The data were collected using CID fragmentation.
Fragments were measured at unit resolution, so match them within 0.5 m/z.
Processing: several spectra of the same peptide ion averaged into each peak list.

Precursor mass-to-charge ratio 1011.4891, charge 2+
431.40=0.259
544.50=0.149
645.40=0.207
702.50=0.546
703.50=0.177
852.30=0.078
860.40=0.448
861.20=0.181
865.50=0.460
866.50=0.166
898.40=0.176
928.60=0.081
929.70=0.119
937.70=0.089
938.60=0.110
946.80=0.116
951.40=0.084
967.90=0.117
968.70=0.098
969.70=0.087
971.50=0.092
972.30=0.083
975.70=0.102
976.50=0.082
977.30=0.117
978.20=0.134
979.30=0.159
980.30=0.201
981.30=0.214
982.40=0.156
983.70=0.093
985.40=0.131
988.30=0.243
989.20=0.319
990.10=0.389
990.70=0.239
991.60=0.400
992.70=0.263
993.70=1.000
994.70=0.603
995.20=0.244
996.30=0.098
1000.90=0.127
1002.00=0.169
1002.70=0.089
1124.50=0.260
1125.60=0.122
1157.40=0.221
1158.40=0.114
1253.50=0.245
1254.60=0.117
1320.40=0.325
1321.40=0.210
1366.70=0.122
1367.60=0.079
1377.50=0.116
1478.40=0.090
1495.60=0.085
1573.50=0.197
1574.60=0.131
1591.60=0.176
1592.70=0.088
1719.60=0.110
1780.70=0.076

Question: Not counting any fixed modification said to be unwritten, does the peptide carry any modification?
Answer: The answer is no.

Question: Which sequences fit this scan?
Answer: AGQAQAELEMQYGTLQQR
Estimated probability: 0.99
Other possibilities: n/a

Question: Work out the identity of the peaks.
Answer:
mz,ion
993.70,y8
994.70,y8 M+1
702.50,y6
865.50,y7
1320.40,b12
1124.50,y9
431.40,y3
1253.50,y10
1157.40,b11
1321.40,b12 M+1
645.40,y5
703.50,y6 M+1
898.40,b9
1591.60,b15
866.50,y7 M+1
544.50,y4
1125.60,y9 M+1
1366.70,y11
1254.60,y10 M+1
1377.50,b13
1158.40,b11 M+1
1002.70,p-H2O++
1592.70,b15 M+1
1495.60,y12
1367.60,y11 M+1

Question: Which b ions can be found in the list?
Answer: b9, b11, b12, b13 and b15.